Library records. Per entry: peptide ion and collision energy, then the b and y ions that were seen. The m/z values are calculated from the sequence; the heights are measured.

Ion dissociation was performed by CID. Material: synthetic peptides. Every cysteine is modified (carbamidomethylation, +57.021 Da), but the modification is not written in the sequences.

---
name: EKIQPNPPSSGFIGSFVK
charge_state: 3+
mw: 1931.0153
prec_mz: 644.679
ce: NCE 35
peaks:
- {mz: 197.13, intensity: 0.01, ann: "y3²⁺"}
- {mz: 246.18, intensity: 0.01, ann: "y2"}
- {mz: 250.15, intensity: 0.01, ann: "b4²⁺"}
- {mz: 258.14, intensity: 0.02, ann: "b2"}
- {mz: 269.16, intensity: 0.01, ann: "y5²⁺"}
- {mz: 298.67, intensity: 0.01, ann: "b5²⁺"}
- {mz: 325.70, intensity: 0.02, ann: "y6²⁺"}
- {mz: 355.70, intensity: 0.03, ann: "b6²⁺"}
- {mz: 371.23, intensity: 0.03, ann: "b3"}
- {mz: 393.25, intensity: 0.03, ann: "y3"}
- {mz: 399.23, intensity: 0.03, ann: "y7²⁺"}
- {mz: 404.22, intensity: 0.05, ann: "b7²⁺"}
- {mz: 427.74, intensity: 0.01, ann: "y8²⁺"}
- {mz: 452.75, intensity: 0.02, ann: "b8²⁺"}
- {mz: 471.26, intensity: 0.04, ann: "y9²⁺"}
- {mz: 480.28, intensity: 0.07, ann: "y4"}
- {mz: 496.26, intensity: 0.03, ann: "b9²⁺"}
- {mz: 499.29, intensity: 0.20, ann: "b4"}
- {mz: 537.30, intensity: 0.45, ann: "y5"}
- {mz: 539.78, intensity: 0.04, ann: "b10²⁺"}
- {mz: 563.30, intensity: 0.08, ann: "y11²⁺"}
- {mz: 568.29, intensity: 0.05, ann: "b11²⁺"}
- {mz: 596.34, intensity: 0.03, ann: "b5"}
- {mz: 611.83, intensity: 1.00, ann: "y12²⁺"}
- {mz: 650.39, intensity: 0.15, ann: "y6"}
- {mz: 668.85, intensity: 0.03, ann: "y13²⁺"}
- {mz: 698.37, intensity: 0.20, ann: "b13²⁺"}
- {mz: 710.38, intensity: 0.50, ann: "b6"}
- {mz: 717.37, intensity: 0.95, ann: "y14²⁺"}
- {mz: 726.88, intensity: 0.06, ann: "b14²⁺"}
- {mz: 770.39, intensity: 0.01, ann: "b15²⁺"}
- {mz: 781.40, intensity: 0.04, ann: "y15²⁺"}
- {mz: 797.46, intensity: 0.11, ann: "y7"}
- {mz: 807.44, intensity: 0.02, ann: "b7"}
- {mz: 837.95, intensity: 0.09, ann: "y16²⁺"}
- {mz: 854.48, intensity: 0.14, ann: "y8"}
- {mz: 893.46, intensity: 0.09, ann: "b17²⁺"}
- {mz: 941.51, intensity: 0.08, ann: "y9"}
- {mz: 991.52, intensity: 0.02, ann: "b9"}
- {mz: 1028.54, intensity: 0.08, ann: "y10"}
- {mz: 1078.55, intensity: 0.01, ann: "b10"}
- {mz: 1125.59, intensity: 0.10, ann: "y11"}
- {mz: 1135.57, intensity: 0.02, ann: "b11"}
- {mz: 1222.65, intensity: 0.06, ann: "y12"}
- {mz: 1282.64, intensity: 0.01, ann: "b12"}
- {mz: 1433.74, intensity: 0.01, ann: "y14"}

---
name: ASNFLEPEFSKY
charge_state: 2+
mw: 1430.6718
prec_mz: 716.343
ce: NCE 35
peaks:
- {mz: 273.12, intensity: 0.02, ann: "b3"}
- {mz: 310.18, intensity: 0.05, ann: "y2"}
- {mz: 397.21, intensity: 0.12, ann: "y3"}
- {mz: 420.19, intensity: 0.12, ann: "b4"}
- {mz: 450.21, intensity: 0.01, ann: "y7²⁺"}
- {mz: 533.27, intensity: 0.18, ann: "b5"}
- {mz: 544.28, intensity: 0.10, ann: "y4"}
- {mz: 580.29, intensity: 0.01, ann: "y9²⁺"}
- {mz: 625.81, intensity: 0.07, ann: "b11²⁺"}
- {mz: 637.31, intensity: 0.12, ann: "y10²⁺"}
- {mz: 662.31, intensity: 0.48, ann: "b6"}
- {mz: 673.32, intensity: 0.02, ann: "y5"}
- {mz: 680.82, intensity: 0.03, ann: "y11²⁺"}
- {mz: 759.37, intensity: 0.01, ann: "b7"}
- {mz: 770.37, intensity: 1.00, ann: "y6"}
- {mz: 888.41, intensity: 0.05, ann: "b8"}
- {mz: 899.41, intensity: 0.49, ann: "y7"}
- {mz: 1012.50, intensity: 0.35, ann: "y8"}
- {mz: 1035.48, intensity: 0.12, ann: "b9"}
- {mz: 1122.51, intensity: 0.08, ann: "b10"}
- {mz: 1159.57, intensity: 0.08, ann: "y9"}
- {mz: 1250.61, intensity: 0.04, ann: "b11"}
- {mz: 1273.61, intensity: 0.02, ann: "y10"}

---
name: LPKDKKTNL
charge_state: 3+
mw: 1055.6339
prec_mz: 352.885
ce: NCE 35
peaks:
- {mz: 132.10, intensity: 0.01, ann: "y1"}
- {mz: 211.14, intensity: 0.01, ann: "b2"}
- {mz: 227.64, intensity: 0.04, ann: "b4²⁺"}
- {mz: 238.15, intensity: 0.01, ann: "y4²⁺"}
- {mz: 246.14, intensity: 0.01, ann: "y2"}
- {mz: 302.19, intensity: 0.14, ann: "y5²⁺"}
- {mz: 339.24, intensity: 0.03, ann: "b3"}
- {mz: 347.19, intensity: 0.18, ann: "y3"}
- {mz: 359.71, intensity: 0.01, ann: "y6²⁺"}
- {mz: 423.76, intensity: 0.04, ann: "y7²⁺"}
- {mz: 454.27, intensity: 0.15, ann: "b4"}
- {mz: 463.28, intensity: 0.24, ann: "b8²⁺"}
- {mz: 472.28, intensity: 1.00, ann: "y8²⁺"}
- {mz: 475.29, intensity: 0.01, ann: "y4"}
- {mz: 582.36, intensity: 0.01, ann: "b5"}
- {mz: 603.38, intensity: 0.03, ann: "y5"}
- {mz: 718.41, intensity: 0.03, ann: "y6"}